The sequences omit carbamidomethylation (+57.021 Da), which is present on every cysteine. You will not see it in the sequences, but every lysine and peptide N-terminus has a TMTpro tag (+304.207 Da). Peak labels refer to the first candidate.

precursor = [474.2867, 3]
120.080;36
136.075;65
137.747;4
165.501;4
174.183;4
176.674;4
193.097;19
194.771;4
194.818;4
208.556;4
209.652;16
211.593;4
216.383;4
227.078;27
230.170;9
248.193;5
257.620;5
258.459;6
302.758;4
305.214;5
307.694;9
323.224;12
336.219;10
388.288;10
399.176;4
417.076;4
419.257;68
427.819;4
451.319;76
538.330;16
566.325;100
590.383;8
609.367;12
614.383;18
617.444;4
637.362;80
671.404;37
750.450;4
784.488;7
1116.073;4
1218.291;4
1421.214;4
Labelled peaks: 120.08 immonium F, 136.08 immonium Y, 305.21 tag ion, 307.69 y2^2, 419.26 b1, 451.32 y1, 538.33 a2, 566.33 b2, 609.37 a3, 614.38 y2, 637.36 b3, 671.40 y3, 750.45 b4, 784.49 y4
Interpretation: NFALGYK
Chance of being right: 99%
Alternative assignments: none in contention
Share of listed intensity explained: 73%
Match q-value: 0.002
Species: Rattus norvegicus
Residues the ladder does not order: none

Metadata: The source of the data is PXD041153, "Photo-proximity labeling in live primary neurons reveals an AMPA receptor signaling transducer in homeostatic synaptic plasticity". Sample: Rattus norvegicus. Sample conditions: material: primary neurons. The protease here was trypsin. Spectra from Orbitrap Exploris 480. Processing: isotope clusters collapsed and converted to charge 1; other peaks left as measured.